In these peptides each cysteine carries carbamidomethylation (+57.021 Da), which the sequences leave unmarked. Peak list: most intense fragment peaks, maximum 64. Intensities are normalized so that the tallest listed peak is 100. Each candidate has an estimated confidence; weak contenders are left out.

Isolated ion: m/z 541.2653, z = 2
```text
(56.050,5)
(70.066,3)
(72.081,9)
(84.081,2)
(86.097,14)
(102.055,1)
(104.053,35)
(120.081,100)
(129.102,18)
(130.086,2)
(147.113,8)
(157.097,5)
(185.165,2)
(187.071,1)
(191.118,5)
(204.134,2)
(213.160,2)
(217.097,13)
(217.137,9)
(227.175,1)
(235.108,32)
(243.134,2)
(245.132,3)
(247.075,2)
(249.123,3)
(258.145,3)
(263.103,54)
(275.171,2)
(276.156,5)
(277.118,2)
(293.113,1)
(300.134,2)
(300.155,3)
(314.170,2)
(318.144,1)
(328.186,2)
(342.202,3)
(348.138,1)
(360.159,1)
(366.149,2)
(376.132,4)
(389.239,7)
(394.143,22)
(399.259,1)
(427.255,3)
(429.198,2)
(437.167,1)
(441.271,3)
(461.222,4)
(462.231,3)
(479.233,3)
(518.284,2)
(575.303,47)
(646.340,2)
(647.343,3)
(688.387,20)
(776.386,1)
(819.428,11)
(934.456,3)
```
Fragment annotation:
mz,ion
120.081,imm. F
263.103,b2+
575.303,y5+
104.053,imm. M
235.108,a2+
394.143,b3+
688.387,y6+
129.102,y1-H2O+
86.097,imm. L/I
819.428,y7+
217.137,internal MI-CO
147.113,y1+
389.239,y3+
276.156,y2+
376.132,b3-H2O+
300.155,internal IGE
258.145,y2-H2O+
245.132,internal MI
934.456,y8+
366.149,a3+
429.198,internal GELE
84.081,imm. K-NH3
518.284,y4+
247.075,internal DM
130.086,y1-NH3+
243.134,internal EL
187.071,internal GE
360.159,internal DMI
102.055,imm. E
Proposed sequence: FDMIGELEK [99%]
Mods: none; Precursor mass error: -0.1 ppm; Matched intensity: 82%; Backbone bonds with an ion: 8 of 8; Source protein: Lysine--tRNA ligase (CNAG_04179, J9VU49)

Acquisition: The sample was obtained from Cryptococcus neoformans VNI. Sample conditions: strain: clinical isolate 2807 (VNI); material: cytoplasmic protein extract of yeast cells; medium: minimal medium. Cleaved with trypsin. MS/MS acquired on Q Exactive HF.